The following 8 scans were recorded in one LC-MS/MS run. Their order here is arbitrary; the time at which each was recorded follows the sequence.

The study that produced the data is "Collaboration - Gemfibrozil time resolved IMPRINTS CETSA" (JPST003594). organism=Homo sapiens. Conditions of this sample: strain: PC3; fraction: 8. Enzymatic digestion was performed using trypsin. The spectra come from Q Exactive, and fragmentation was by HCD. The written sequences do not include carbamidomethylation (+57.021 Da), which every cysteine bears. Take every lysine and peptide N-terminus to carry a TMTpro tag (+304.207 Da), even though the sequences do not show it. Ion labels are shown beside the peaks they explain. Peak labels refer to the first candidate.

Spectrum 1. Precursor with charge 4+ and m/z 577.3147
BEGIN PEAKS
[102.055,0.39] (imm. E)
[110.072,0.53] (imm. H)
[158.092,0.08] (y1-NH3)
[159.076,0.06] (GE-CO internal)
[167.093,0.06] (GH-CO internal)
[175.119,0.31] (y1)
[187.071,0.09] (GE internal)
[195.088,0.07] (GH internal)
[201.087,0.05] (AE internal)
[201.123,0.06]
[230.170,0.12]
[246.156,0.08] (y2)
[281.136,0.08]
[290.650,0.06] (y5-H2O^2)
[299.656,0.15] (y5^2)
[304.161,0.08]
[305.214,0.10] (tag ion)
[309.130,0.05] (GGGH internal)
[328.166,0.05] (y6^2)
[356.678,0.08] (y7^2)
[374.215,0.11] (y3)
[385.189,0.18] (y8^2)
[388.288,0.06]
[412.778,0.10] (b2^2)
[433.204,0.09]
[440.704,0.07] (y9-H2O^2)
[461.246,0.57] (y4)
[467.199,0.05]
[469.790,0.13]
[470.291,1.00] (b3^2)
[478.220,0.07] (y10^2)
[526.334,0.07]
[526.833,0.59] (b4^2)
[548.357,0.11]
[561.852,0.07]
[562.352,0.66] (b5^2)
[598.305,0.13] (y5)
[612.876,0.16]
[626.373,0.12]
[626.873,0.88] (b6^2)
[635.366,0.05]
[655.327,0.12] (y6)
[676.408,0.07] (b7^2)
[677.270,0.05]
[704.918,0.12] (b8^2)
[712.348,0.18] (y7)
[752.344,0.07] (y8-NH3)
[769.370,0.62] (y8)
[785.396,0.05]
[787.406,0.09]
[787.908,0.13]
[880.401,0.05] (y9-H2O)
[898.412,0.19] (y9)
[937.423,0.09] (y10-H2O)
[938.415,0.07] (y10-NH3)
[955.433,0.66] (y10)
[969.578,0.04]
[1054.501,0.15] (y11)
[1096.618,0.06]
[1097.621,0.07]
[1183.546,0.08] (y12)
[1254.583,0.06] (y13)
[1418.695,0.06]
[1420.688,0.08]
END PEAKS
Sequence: SKDLAEVGEGGGHSQAR, near certain, 99%
Retention time: 30.6 min

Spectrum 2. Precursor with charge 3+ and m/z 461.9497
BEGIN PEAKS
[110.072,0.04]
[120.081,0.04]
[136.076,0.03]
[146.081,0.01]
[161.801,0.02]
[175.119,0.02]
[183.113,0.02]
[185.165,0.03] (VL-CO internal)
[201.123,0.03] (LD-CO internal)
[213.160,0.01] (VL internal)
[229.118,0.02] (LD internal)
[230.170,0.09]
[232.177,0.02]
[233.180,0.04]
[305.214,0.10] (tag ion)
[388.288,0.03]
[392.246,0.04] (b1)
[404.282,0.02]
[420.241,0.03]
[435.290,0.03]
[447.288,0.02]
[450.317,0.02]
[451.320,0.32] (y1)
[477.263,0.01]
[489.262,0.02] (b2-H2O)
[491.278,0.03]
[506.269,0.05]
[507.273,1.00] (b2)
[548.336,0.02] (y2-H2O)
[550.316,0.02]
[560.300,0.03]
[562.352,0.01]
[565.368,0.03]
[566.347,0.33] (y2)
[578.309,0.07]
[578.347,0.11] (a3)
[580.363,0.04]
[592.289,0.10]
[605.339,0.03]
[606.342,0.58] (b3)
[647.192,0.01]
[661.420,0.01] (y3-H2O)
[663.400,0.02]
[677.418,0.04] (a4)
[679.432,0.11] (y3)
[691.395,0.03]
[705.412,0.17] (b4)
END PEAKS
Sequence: SDVVLDK, near certain, 98%
Retention time: 44.5 min

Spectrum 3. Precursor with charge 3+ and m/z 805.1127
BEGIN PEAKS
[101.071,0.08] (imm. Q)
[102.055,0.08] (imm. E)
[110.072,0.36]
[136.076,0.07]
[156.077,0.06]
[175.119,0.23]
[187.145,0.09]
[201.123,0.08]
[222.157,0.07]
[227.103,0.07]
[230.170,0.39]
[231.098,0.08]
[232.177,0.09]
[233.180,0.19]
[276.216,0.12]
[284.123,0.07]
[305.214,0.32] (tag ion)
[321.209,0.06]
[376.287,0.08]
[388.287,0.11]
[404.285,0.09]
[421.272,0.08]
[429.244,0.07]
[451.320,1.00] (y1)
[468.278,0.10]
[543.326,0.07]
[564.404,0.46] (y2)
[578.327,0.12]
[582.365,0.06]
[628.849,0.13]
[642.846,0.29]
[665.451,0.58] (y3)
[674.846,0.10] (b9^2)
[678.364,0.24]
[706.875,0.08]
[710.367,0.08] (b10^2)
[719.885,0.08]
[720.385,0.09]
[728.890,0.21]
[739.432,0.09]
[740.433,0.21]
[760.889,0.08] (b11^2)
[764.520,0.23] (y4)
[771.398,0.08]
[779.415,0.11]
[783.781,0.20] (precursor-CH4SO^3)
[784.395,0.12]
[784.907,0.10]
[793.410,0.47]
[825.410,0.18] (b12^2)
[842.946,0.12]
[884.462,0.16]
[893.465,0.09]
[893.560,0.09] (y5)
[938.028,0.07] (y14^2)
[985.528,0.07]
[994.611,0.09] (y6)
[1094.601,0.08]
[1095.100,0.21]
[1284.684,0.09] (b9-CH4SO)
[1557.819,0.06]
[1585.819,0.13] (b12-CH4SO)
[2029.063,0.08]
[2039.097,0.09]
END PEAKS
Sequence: M[+15.9949]SRPEAVQEATEVTLK, near certain, 99%
Retention time: 43.2 min

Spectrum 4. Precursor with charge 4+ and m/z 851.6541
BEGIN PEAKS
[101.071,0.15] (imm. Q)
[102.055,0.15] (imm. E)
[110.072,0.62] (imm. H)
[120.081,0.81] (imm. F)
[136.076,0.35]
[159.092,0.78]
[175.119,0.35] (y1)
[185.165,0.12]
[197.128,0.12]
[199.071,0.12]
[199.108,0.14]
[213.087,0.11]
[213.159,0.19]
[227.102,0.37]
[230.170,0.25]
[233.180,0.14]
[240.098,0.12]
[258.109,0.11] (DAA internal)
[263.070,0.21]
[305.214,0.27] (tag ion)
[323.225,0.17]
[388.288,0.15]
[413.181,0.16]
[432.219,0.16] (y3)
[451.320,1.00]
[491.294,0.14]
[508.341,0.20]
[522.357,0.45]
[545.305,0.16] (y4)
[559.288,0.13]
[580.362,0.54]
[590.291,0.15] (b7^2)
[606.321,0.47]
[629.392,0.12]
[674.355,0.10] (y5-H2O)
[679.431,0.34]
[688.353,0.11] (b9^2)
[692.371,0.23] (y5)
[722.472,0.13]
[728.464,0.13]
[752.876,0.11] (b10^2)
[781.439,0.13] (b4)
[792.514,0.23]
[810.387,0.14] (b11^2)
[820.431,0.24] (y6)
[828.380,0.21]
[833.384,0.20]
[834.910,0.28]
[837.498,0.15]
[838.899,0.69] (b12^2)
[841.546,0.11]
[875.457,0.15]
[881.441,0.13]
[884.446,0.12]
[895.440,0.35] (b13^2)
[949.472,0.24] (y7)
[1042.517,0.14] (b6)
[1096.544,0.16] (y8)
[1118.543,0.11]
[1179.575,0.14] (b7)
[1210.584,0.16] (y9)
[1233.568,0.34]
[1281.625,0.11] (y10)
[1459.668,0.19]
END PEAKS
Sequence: FTLDCTHPVEDGIM[+15.9949]DAANFEQFLQER, near certain, 99%
Retention time: 72.0 min

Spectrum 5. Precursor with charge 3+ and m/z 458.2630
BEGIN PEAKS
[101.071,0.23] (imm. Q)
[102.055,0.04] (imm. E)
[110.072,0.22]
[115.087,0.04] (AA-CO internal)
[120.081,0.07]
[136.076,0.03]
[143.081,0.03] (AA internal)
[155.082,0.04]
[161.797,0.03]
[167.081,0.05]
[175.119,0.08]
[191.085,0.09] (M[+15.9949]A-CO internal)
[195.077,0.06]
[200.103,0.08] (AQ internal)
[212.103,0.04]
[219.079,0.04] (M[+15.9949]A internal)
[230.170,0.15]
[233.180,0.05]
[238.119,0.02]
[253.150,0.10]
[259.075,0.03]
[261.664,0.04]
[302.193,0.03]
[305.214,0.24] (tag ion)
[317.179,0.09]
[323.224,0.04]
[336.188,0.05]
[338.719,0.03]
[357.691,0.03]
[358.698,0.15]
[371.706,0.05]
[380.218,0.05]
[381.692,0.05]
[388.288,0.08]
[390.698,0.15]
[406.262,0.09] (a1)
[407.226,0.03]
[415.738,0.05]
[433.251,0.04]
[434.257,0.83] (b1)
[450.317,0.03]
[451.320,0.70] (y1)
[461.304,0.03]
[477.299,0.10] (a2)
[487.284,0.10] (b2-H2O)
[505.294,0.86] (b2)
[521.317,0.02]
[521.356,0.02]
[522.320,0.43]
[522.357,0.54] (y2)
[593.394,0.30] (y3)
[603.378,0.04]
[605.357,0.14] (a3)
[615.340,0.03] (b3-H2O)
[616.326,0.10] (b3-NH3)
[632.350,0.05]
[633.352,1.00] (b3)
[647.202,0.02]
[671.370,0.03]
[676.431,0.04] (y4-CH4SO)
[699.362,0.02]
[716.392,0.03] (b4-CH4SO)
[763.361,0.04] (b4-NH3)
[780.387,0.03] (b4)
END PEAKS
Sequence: EAQM[+15.9949]AAK, near certain, 99%
Retention time: 27.4 min

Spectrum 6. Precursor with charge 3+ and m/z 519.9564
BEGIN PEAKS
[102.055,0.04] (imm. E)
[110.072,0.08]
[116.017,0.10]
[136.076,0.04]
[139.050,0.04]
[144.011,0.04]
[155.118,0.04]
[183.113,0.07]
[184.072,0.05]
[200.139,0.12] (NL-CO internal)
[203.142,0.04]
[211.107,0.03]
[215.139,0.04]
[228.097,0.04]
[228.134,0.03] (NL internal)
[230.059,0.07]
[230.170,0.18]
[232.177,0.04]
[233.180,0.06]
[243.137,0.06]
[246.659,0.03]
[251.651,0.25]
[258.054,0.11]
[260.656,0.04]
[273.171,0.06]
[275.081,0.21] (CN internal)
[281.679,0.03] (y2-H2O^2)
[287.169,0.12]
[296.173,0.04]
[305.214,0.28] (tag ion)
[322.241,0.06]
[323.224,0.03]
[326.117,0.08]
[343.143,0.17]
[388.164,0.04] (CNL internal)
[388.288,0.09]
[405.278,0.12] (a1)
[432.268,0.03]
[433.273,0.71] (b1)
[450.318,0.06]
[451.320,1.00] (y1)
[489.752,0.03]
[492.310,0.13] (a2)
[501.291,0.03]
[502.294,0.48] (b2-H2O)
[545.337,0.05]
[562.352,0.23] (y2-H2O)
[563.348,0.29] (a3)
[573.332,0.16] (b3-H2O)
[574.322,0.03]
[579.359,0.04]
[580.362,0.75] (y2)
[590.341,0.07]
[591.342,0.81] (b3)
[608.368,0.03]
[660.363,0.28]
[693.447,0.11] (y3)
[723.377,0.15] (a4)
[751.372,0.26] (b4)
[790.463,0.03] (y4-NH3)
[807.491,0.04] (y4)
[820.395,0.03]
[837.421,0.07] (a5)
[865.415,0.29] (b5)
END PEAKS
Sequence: QSACNLEK, near certain, 99%
Retention time: 34.2 min

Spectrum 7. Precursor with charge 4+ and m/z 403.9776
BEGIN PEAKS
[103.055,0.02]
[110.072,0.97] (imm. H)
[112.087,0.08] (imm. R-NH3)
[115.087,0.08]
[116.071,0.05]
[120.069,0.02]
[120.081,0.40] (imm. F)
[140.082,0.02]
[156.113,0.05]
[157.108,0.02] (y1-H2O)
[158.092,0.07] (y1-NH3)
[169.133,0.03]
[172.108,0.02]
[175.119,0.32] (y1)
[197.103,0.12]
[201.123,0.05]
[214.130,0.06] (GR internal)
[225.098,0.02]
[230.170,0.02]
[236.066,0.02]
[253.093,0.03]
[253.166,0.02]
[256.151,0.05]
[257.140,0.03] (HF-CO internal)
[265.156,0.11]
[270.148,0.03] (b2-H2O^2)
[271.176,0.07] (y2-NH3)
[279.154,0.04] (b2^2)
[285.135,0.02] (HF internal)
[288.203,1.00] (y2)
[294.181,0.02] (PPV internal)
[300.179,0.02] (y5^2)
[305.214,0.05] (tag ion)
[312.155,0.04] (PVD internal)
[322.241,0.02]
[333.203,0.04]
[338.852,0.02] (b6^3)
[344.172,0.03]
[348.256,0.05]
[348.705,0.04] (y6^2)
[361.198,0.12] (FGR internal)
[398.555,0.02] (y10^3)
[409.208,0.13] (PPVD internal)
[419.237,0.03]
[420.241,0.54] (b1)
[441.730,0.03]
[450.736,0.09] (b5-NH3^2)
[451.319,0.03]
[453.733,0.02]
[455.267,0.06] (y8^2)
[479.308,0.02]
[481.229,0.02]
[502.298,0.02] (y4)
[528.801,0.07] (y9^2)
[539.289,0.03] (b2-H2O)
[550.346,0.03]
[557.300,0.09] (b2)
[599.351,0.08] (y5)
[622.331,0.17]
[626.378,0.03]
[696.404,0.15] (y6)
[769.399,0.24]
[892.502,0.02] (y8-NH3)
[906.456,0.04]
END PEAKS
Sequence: DHFGRPPVDIR, near certain, 99%
Retention time: 34.3 min

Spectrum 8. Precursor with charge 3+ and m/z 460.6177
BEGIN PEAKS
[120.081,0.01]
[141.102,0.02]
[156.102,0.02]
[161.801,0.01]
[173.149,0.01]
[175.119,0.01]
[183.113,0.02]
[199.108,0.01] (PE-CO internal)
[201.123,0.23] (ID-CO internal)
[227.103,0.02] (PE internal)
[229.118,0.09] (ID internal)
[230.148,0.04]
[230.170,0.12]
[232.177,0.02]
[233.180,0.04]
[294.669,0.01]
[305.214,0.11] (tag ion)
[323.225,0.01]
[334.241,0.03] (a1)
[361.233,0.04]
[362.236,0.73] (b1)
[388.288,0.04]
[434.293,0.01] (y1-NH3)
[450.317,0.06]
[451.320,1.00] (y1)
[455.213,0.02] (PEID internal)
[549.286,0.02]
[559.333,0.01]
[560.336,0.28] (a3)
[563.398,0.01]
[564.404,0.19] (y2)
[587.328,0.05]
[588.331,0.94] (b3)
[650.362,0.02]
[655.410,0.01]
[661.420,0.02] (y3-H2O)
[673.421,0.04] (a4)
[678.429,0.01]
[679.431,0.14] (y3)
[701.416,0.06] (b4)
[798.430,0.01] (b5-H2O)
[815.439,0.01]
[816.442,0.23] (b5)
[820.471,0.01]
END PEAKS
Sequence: GPEIDIK, very likely, 95%
Retention time: 46.9 min